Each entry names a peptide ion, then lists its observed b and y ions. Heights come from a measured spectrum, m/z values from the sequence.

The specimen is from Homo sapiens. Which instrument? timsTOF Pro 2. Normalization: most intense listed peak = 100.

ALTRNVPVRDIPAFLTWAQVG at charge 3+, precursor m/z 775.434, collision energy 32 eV
303.166	58	y3
374.203	54	y4
442.277	68	b4
560.283	28	y5
618.365	66	b11^2
661.330	32	y6
702.410	82	b13^2
775.944	52	b14^2
832.486	79	b15^2
851.510	11	b8
883.010	56	b16^2
976.049	31	b17^2
1011.568	26	b18^2
1075.597	100	b19^2
1122.638	35	b10

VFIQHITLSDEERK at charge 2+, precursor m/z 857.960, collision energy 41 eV
247.144	77	b2
360.228	52	b3
488.287	63	b4
561.299	78	y4
625.346	99	b5
738.430	61	b6
763.358	83	y6
839.477	75	b7
876.442	64	y7
977.490	55	y8
1090.574	30	y9
1227.633	41	y10
1283.663	100	b11

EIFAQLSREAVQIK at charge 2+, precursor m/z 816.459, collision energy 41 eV
260.197	42	y2
388.255	98	y3
390.202	26	b3
487.324	73	y4
558.361	85	y5
589.298	100	b5
789.414	53	b7
945.515	57	b8
1043.621	49	y9
1074.558	18	b9
1145.595	55	b10
1244.663	81	b11
1372.722	19	b12
1389.785	17	y12
1485.806	32	b13

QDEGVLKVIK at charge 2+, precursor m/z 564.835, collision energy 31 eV
244.093	57	b2
260.197	46	y2
359.265	54	y3
373.135	48	b3
430.157	59	b4
487.360	41	y4
600.444	57	y5
642.309	42	b6
699.513	34	y6
756.534	23	y7
770.404	17	b7
869.473	44	b8
885.577	100	y8
982.557	36	b9
1000.604	85	y9

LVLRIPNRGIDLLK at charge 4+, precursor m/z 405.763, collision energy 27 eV
373.281	100	y3
510.327	68	b9^2
513.309	7	y9^2
569.851	93	y10^2
595.429	67	b5
624.383	66	b11^2
658.413	63	y6
680.925	87	b12^2
928.557	25	y8
1019.647	20	b9
1025.610	59	y9
1138.694	32	y10

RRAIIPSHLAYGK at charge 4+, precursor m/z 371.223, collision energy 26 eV
249.169	65	b4^2
305.711	90	b5^2
313.210	28	b2
354.237	38	b6^2
367.198	28	y3
397.753	52	b7^2
436.735	55	y8^2
438.235	97	y4
466.283	100	b8^2
497.331	25	b4
522.825	26	b9^2
551.319	22	y5
558.343	18	b10^2
610.415	37	b5
688.378	10	y6
707.468	29	b6
775.410	13	y7
794.500	29	b7
931.558	42	b8

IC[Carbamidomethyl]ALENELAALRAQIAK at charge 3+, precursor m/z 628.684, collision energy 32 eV
274.122	35	b2
331.234	28	y3
345.159	47	b3
435.780	34	y8^2
471.298	45	y9^2
649.383	21	y12^2
686.431	15	y6
701.329	17	b6
713.904	26	y13^2
770.446	29	y14^2
777.409	22	b14^2
799.515	21	y7
805.965	100	y15^2
830.371	19	b7
870.552	22	y8
885.980	45	y16^2
941.589	18	y9
1014.492	26	b9
1054.673	20	y10
1183.716	9	y11
1297.759	7	y12

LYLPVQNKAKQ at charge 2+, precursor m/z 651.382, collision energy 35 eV
277.155	86	b2
390.239	34	b3
474.303	32	y4
588.346	31	y5
716.405	34	y6
815.473	26	y7
912.526	100	y8
956.556	25	b8
1025.610	13	y9
1027.594	36	b9
1155.688	21	b10
1188.674	41	y10